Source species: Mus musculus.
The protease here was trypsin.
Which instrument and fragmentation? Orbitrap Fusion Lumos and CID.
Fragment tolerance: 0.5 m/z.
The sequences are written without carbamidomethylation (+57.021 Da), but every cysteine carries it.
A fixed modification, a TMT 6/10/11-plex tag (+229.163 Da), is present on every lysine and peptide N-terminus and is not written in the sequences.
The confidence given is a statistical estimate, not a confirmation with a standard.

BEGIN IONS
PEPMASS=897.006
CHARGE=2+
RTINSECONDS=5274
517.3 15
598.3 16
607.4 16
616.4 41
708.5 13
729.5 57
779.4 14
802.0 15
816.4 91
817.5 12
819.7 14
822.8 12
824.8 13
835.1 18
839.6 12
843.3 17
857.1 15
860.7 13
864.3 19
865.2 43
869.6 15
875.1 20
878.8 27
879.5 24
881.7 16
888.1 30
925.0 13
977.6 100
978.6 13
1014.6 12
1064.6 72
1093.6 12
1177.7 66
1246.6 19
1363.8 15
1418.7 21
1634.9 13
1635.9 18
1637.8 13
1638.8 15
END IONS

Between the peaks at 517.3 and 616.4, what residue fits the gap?
The distance between the peaks is 99.1, which fits the residue mass of valine (V), 99.1.

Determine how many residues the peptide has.
Peptide length = 14 residues.

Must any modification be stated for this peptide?
None to report.

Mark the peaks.
ion	m/z
y8	977.6
b6	816.4
y9	1064.6
y10	1177.7
b5	729.5
b4	616.4
precursor-H2O++	888.1
b4-H2O	598.3
y4	607.4
y12	1363.8
b3	517.3
y6	779.4
y8 iso1	978.6
y5	708.5
b8	1014.6
b6 iso1	817.5

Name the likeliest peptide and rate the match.
1. EASVLSPTATSSGK | high, 99%

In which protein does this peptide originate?
Nascent polypeptide-associated complex subunit alpha, muscle-specific form (Naca, P70670), residues 1739 to 1752.

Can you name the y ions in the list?
y4, y5, y6, y8, y9, y10 and y12.

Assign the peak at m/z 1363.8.
The peak at m/z 1363.8 is y12: the last 12 residues (SVLSPTATSSGK), charge 1+.

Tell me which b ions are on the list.
b3, b4, b5, b6 and b8.